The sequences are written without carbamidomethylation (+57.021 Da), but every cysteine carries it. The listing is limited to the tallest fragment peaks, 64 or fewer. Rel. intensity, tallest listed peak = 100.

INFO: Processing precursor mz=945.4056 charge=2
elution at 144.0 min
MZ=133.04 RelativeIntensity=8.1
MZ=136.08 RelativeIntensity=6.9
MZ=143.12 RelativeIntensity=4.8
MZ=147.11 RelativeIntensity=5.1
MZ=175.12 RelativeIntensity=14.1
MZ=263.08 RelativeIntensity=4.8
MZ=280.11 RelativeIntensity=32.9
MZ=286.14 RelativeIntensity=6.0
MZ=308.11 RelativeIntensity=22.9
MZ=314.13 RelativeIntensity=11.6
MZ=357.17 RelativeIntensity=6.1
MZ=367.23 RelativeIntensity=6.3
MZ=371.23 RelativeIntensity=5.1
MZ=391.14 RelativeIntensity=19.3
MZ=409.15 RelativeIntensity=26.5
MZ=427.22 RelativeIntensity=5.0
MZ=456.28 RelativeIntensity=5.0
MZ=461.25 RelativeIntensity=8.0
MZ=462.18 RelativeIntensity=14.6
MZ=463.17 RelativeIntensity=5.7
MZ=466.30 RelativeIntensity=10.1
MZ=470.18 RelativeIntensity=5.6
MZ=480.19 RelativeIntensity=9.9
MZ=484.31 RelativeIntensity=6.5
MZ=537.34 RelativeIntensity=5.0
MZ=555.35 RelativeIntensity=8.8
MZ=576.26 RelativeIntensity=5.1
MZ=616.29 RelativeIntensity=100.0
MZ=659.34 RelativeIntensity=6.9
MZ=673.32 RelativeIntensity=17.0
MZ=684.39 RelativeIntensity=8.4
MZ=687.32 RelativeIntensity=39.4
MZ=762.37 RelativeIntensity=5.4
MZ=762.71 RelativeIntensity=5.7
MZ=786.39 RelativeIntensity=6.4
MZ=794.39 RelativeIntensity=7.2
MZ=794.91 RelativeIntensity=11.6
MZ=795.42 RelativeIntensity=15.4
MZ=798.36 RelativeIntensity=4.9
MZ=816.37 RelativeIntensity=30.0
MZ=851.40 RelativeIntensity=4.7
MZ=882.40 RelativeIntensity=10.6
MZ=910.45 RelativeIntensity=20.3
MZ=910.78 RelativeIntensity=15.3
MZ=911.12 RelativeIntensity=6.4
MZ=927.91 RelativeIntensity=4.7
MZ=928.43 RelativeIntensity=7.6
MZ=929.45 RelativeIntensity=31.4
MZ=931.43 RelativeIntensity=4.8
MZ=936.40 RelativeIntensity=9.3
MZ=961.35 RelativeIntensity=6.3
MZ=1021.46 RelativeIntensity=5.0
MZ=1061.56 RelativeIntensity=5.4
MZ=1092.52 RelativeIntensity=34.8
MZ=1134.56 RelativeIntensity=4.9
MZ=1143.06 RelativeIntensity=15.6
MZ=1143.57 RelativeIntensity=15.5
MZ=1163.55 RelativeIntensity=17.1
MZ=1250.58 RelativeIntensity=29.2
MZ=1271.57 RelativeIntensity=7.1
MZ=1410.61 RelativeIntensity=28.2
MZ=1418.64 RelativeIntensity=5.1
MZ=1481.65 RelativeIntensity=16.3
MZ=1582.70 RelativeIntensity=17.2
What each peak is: 133.04 (a1), 136.08 (Imm-Y), 147.11 (y1), 280.11 (a2), 308.11 (b2), 391.14 (b3-H2O), 409.15 (b3), 462.18 (b4-H2O), 470.18 (internal-PGDEA), 480.19 (b4), 616.29 (y6), 687.32 (y7), 798.36 (y8-H2O), 816.37 (y8), 929.45 (y9), 936.40 (precursor-H2O^2), 961.35 (b8), 1092.52 (y10), 1163.55 (y11), 1250.58 (y12), 1410.61 (y13), 1481.65 (y14), 1582.70 (y15)
Best candidate: CFTACSAYIEAPGDEAK [very high, 99%]
Mods: only the fixed ones
Precursor error: -0.3 ppm
Explained intensity: 61%
Order not shown by the fragments: C1-F2, P12-A16

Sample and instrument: Experimental condition: organism: Synechococcus; treatment: cyanophage infection. The sample was digested using trypsin. Acquired on Q Exactive with HCD.